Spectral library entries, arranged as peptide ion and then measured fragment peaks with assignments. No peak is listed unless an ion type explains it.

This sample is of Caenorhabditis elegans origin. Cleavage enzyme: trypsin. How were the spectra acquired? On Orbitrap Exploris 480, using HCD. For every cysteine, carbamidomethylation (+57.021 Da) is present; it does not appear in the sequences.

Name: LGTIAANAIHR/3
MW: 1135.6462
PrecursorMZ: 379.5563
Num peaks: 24
143.080 8 int. AA
143.117 13 a2
158.092 9 y1-NH3
159.076 10 int. GT
171.112 23 b2
175.118 45 y1
185.128 17 int. IA
187.143 44 int. TI-CO
197.126 11 int. TI-H2O
215.138 24 int. TI
254.148 28 b3-H2O
257.123 11 int. AAN
272.163 17 b3
312.175 31 y2
341.190 12 y6++
376.710 25 y7++
425.262 27 y3
433.253 9 y8++
496.296 22 y4
503.276 9 y10-H2O++
610.337 40 y5
681.374 41 y6
735.391 9 y7-NH3
752.412 100 y7
Certainty: high